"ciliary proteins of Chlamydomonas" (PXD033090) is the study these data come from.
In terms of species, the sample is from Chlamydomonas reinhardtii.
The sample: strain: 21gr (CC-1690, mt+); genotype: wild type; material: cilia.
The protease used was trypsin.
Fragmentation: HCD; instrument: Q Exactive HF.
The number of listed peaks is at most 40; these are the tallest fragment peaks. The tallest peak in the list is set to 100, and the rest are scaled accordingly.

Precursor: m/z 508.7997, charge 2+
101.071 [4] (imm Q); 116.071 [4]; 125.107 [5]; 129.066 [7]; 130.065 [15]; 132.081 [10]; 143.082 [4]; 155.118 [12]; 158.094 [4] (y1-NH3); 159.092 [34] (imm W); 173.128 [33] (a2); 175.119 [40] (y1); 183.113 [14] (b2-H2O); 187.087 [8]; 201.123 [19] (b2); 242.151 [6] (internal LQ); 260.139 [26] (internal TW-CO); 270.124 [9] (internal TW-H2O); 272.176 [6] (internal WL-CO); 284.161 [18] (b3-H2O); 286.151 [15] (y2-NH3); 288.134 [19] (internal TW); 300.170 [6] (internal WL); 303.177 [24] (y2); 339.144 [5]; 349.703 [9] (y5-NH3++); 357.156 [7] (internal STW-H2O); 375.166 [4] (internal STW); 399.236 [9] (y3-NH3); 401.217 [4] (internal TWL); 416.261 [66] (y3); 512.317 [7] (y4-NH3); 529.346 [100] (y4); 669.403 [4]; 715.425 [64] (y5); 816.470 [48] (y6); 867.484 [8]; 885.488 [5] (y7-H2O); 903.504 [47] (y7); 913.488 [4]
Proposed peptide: LSTWLLQR, high
Elemental formula: C47H77N13O12 | Cleavages seen: 7 of 7 | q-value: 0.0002 | Protein match: Flagellar associated protein (CHLRE_14g614850v5, A0A2K3CXH6) | Location: 153-160 | Measured neutral mass: 1015.585 Da